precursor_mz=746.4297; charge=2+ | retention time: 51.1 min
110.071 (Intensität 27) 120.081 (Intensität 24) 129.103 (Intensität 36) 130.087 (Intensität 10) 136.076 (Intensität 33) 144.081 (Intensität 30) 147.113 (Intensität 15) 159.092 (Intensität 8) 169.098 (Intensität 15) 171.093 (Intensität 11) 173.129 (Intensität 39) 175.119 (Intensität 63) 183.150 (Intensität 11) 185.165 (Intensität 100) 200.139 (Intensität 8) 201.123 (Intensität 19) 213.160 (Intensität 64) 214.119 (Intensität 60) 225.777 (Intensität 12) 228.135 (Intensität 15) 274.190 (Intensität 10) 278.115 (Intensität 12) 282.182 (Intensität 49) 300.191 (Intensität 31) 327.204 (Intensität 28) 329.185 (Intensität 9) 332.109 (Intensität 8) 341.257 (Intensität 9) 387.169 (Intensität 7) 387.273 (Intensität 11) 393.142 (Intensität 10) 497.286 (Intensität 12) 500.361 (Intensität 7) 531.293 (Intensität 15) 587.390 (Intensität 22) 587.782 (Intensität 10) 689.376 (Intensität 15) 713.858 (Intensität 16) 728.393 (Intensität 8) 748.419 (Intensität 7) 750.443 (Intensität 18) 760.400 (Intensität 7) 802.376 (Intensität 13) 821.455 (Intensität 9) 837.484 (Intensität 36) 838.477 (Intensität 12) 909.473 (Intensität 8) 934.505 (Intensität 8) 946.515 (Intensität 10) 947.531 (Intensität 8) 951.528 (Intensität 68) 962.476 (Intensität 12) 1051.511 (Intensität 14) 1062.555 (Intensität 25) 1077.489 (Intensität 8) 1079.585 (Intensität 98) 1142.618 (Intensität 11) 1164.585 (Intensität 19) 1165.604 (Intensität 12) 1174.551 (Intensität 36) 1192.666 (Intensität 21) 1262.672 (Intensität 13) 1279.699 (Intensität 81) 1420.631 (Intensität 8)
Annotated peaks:
* 185.165 = a2
* 1079.585 = y9
* 1279.699 = y11
* 951.528 = y8
* 213.160 = b2
* 175.119 = y1
* 282.182 = b3-H2O
* 173.129 = int SI-CO
* 837.484 = y7
* 136.076 = Y immonium
* 300.191 = b3
* 1062.555 = y9-NH3
* 587.390 = y5
* 1192.666 = y10
* 201.123 = int SI
* 750.443 = y6
* 531.293 = y9-H2O++
* 1262.672 = y11-NH3
* 387.273 = y3
* 274.190 = y2
* 329.185 = int SIQ
* 934.505 = y8-NH3
* 500.361 = y4
Candidate: IVSIQNSYSLLVR
How sure: leaning
Not ruled out: IVSIQNSYSLIVR (doubtful)
The sequence fits with Ile and with Leu.
Precursor neutral mass: 1490.845 Da

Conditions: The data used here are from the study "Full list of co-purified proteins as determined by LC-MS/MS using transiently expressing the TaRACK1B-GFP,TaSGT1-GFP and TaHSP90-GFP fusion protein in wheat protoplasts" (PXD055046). The sample analysed here came from Triticum aestivum. Proteins were proteolysed with trypsin. Ion dissociation was performed by HCD.